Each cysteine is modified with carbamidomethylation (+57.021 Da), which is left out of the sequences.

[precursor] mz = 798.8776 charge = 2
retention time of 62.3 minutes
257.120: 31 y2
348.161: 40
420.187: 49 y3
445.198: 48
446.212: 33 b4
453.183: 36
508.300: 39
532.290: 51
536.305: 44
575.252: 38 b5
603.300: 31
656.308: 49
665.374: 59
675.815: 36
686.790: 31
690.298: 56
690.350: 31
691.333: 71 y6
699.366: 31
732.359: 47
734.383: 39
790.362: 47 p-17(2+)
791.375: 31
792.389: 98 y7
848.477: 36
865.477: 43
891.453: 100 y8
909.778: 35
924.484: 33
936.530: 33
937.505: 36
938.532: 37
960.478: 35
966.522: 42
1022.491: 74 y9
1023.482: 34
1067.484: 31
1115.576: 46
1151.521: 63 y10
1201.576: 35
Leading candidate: ATCIEMVTSLAYTH - confident
Monoisotopic mass: 1595.7324 Da
Precursor mass error: +5.2 ppm
Protein match: 26S proteasome non-ATPase regulatory subunit 5 (PSMD5, Q16401)
Location: 225-238
Precursor neutral mass: 1595.741 Da
Order taken from the database: A1-I4, S9-A11, T13-H14

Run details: The sample was prepared from Homo sapiens. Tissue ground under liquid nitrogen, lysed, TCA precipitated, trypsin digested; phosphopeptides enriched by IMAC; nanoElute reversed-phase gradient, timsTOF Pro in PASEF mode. Conditions of this sample: material: esophagogastric junction tissue. The peptides come from proteins digested with trypsin.